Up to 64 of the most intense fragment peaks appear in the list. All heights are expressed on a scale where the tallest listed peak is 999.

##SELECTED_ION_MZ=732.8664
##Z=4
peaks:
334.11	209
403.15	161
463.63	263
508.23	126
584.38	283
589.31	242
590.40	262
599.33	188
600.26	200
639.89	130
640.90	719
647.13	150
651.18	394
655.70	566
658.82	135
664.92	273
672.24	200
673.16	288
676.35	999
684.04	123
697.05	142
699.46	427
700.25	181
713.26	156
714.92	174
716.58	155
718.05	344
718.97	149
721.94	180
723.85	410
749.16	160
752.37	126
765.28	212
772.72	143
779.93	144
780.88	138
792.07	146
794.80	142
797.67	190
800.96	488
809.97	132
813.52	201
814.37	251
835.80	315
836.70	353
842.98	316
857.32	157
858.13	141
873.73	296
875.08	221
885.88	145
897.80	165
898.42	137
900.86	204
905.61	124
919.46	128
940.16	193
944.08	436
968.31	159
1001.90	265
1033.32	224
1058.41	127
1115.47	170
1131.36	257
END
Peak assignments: 403.15 -> y3 | 589.31 -> y5 | 1131.36 -> y9 | 651.18 -> y11++ | 765.28 -> y13++ | 800.96 -> y14++ | 857.32 -> y15++ | 900.86 -> y16++ | 1001.90 -> y18++ | 1058.41 -> y19++ | 1115.47 -> y20++ | 600.26 -> b4 | 699.46 -> b5 | 813.52 -> b6 | 814.37 -> b14++ | 842.98 -> b15++ | 716.58 -> y13-H3PO4++
Peptide call: [+229.1629]-DLAAVNLDSSLADLGLDS[+79.9663]LM[+15.9949]SVEVR
Assignment confidence: 65%
Close rivals: [+229.1629]-DLAAVNLDSSLADLGLDSLM[+15.9949]S[+79.9663]VEVR (prob. 30%)
Localization is not certain.
Protein match: Fatty acid synthase (FASN, P49327)
Location: 2139-2163
Measured neutral mass: 2927.436 Da

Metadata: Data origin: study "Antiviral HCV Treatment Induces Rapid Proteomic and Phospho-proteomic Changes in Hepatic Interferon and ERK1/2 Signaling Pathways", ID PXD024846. organism=Homo sapiens. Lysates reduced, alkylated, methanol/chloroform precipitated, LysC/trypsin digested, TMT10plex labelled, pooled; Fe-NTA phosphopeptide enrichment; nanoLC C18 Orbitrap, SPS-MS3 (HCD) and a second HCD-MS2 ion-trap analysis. Recorded for this sample: material: liver biopsy; clinical group: chronic hepatitis C virus infection; treatment: before and after direct-acting antiviral therapy mixed in TMT plex. Analysis was carried out on Orbitrap Fusion. Expect fragment mass errors of up to 0.5 m/z.